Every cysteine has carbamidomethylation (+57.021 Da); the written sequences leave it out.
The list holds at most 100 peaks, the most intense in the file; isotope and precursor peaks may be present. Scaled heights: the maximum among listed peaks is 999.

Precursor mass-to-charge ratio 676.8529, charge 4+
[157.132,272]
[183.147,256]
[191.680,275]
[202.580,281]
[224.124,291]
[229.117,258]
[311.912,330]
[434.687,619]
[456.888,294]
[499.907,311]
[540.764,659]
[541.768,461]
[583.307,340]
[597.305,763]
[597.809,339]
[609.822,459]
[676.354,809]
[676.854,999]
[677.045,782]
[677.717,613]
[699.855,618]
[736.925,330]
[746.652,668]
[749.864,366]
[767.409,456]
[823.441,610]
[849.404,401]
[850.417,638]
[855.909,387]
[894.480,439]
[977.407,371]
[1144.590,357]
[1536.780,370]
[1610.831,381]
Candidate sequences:
1) AICDRHDVLLIFDEIATGFGRTGK (confidence 0.90)
Mods: only the fixed ones
Chemical formula: C119H190N34O36S
Monoisotopic mass: 2703.3803 Da
Bond coverage: 7 of 23
Protein: Adenosylmethionine-8-amino-7-oxononanoate aminotransferase (bioA, I7FDI4)
Species: Mycolicibacterium smegmatis
Neutral mass: 2703.382 Da
Order not fixed by the main ion series: A1-D7, V8-L9, F12-E14, T17-K24
Fragment ions:
mz,ion
157.132,a2
434.687,b7²⁺
540.764,b9²⁺
597.305,b10²⁺
597.809,b10²⁺+i
676.854,prec⁴⁺
699.855,y13²⁺
823.441,y8
849.404,b14²⁺
894.480,y9

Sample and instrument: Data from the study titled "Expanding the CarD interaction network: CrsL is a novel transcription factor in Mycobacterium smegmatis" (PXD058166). Sample origin: Mycolicibacterium smegmatis. Sample conditions: material: cells; genotype: ApeB-FLAG; treatment: anhydrotetracycline induction; dose: 10 ng/mL anhydrotetracycline; time: stationary phase (24 h); medium: Middlebrook 7H9 with 0.2% glycerol and 0.05% Tween 80; extract: anti-FLAG immunoprecipitation eluate. Digestion was done with trypsin. Run on Orbitrap Fusion Lumos, fragmented with HCD.